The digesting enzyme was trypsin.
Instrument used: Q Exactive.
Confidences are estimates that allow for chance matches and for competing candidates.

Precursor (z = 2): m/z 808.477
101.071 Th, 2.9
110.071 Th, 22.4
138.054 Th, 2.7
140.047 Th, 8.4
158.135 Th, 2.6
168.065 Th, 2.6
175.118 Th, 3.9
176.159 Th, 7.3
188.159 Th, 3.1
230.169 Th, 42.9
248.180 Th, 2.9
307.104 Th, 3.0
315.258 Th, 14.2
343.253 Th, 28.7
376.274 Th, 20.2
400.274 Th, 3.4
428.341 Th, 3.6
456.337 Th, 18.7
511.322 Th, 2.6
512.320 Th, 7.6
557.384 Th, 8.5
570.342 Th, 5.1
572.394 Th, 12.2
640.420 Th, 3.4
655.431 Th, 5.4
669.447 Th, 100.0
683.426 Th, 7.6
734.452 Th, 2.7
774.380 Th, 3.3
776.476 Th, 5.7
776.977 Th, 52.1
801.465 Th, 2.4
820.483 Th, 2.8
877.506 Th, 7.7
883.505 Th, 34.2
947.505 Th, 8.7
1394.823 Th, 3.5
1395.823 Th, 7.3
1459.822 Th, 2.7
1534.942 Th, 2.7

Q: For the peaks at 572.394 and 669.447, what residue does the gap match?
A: gap=97.053; residue=proline (P); residue mass=97.053

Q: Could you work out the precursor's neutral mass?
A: The expression (m/z − 1.00728) × 2 evaluates to 1614.939 Da.

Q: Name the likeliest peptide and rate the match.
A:
- (tmt)-LITM(ox)QDPPVK(tmt), 99%

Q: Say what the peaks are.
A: Imm-Q at 101.071, intact tag at 230.169, a1 at 315.258, b1 at 343.253, y1 at 376.274, a2 at 428.341, b2 at 456.337, b3 at 557.384, y3 at 572.394, b4-CH4SO at 640.420, y4 at 669.447, precursor-CH4SO++ at 776.476, b6-CH4SO at 883.505, b6 at 947.505

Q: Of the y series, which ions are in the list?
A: y1, y3 and y4.

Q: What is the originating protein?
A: Uncharacterized protein (NEMVEDRAFT_v1g370, A7SXE4), residues 322 to 331.

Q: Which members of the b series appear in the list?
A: b1, b2, b3 and b6.